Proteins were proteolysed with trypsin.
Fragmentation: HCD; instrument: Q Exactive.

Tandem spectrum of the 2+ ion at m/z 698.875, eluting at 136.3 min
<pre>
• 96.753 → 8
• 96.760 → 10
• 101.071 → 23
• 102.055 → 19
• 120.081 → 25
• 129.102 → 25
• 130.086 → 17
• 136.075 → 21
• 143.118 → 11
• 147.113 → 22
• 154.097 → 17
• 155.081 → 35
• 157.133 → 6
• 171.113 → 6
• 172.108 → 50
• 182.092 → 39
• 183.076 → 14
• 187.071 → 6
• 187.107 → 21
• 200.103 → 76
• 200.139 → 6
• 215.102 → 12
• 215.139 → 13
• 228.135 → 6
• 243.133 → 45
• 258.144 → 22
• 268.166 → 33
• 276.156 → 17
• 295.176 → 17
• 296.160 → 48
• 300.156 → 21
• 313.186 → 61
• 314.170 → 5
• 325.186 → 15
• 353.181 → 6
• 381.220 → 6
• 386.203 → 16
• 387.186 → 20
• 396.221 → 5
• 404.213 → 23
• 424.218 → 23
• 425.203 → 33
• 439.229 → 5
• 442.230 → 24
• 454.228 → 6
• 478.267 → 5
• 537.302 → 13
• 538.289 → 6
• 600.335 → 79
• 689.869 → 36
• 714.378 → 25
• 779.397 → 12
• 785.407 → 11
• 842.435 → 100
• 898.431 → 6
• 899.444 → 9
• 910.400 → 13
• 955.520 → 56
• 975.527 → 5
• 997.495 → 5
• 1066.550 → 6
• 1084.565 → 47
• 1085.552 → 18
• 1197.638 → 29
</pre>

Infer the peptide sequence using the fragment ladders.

For precursor m/z 698.875 and charge 2+: neutral mass 1395.735 Da.

y ladder from the C-terminus, baseline water + proton = 19.018:
y1 147.113: +128.095 = K
y2 276.156: +129.043 = E
y3 404.213: +128.057 = Q
y5 600.335: +196.122 = a gap that fits P + V (order open)
y6 714.378: +114.043 = N
y7 785.407: +71.029 = A
y8 842.435: +57.028 = G
y9 955.520: +113.085 = L/I
y10 1084.565: +129.045 = E
y11 1197.638: +113.073 = L/I
Subtract the last y ion from the whole peptide (MH+): 199.10 = a gap that fits A + Q (order open)

b-ion ladder, read starting at the N-terminus, from a single proton (1.007):
b2 200.103: +199.096 = a gap that fits A + Q (order open)
b3 313.186: +113.083 = L/I
b4 442.230: +129.044 = E

The steps fix [199.096 Da]LELGAN[196.122 Da]QEK, where a mass stands for residues that they leave open. Mass does not tell L from I, so L stands for either.

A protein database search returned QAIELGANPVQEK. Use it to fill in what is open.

QA accounts for the 199.096 gap (calc. 199.096).
PV accounts for the 196.122 gap (calc. 196.121).
Calculated mass 1395.736 Da; observed 1395.735 Da.

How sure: firm
Assignments: a1+ at 101.07; immonium E at 102.06; y1-H2O+ at 129.10; y1-NH3+ at 130.09; int. LG-CO at 143.12; y1+ at 147.11; int. LG at 171.11; a2+ at 172.11; b2-H2O+ at 182.09; b2-NH3+ at 183.08; b2+ at 200.10; int. VQ-CO at 200.14; int. IE-CO at 215.14; int. VQ at 228.14; int. IE at 243.13; y2-H2O+ at 258.14; y2+ at 276.16; b3-H2O+ at 295.18; b3-NH3+ at 296.16; int. ELG at 300.16; b3+ at 313.19; int. AIE at 314.17; int. PVQ at 325.19; y3-H2O+ at 386.20; y3-NH3+ at 387.19; y3+ at 404.21; b4-H2O+ at 424.22; b4-NH3+ at 425.20; int. NPVQ at 439.23; b4+ at 442.23; int. PVQE at 454.23; y9++ at 478.27; b5-H2O+ at 537.30; b5-NH3+ at 538.29; y5+ at 600.34; precursor-H2O++ at 689.87; y6+ at 714.38; b8-H2O+ at 779.40; y7+ at 785.41; y8+ at 842.44; y9+ at 955.52; b10-H2O+ at 975.53; y10-H2O+ at 1066.55; y10+ at 1084.57; y11+ at 1197.64